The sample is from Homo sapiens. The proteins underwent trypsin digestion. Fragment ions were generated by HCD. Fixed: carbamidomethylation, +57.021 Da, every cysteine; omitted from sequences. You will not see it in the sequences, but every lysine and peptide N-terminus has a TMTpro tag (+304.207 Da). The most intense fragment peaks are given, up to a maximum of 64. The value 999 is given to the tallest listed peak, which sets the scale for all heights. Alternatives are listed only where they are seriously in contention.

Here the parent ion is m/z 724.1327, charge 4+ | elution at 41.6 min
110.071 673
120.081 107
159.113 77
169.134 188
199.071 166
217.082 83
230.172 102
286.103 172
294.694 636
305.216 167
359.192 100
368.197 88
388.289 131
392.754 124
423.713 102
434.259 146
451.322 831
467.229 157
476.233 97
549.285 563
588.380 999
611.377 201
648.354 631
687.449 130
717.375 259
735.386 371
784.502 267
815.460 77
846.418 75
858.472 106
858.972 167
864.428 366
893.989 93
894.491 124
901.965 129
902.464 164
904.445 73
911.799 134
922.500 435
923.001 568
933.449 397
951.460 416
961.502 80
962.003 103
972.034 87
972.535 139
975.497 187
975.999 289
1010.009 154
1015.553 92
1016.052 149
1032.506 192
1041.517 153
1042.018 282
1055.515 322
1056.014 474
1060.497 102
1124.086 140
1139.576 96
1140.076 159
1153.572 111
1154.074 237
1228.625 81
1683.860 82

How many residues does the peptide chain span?
21 residues long.

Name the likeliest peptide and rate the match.
EDVSESVGASGQRPVFCPVHK
Conf.: secure

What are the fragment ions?
588.380 is y2, 451.322 is y1, 110.071 is imm(H), 294.694 is y2++, 648.354 is b3, 923.001 is y14++ M+1, 549.285 is b2, 1056.014 is b17++ M+1, 922.500 is y14++, 951.460 is b6, 933.449 is b6-H2O, 735.386 is b4, 864.428 is b5, 1055.515 is b17++, 975.999 is b16++ M+1, 784.502 is y4, 717.375 is b4-H2O, 1154.074 is b19++ M+1, 975.497 is b16++, 305.216 is whole tag, 858.972 is y12++ M+1, 199.071 is SE-H2O internal, 902.464 is b15++ M+1, 1016.052 is y16++ M+1, 434.259 is b1, 972.535 is y15++ M+1, 687.449 is y3, 901.965 is b15++, 894.491 is y13++ M+1, 392.754 is y4++, 1153.572 is b19++, 120.081 is imm(F), 858.472 is y12++, 893.989 is y13++, 1015.553 is y16++, 972.034 is y15++, 217.082 is SE internal, 846.418 is b5-H2O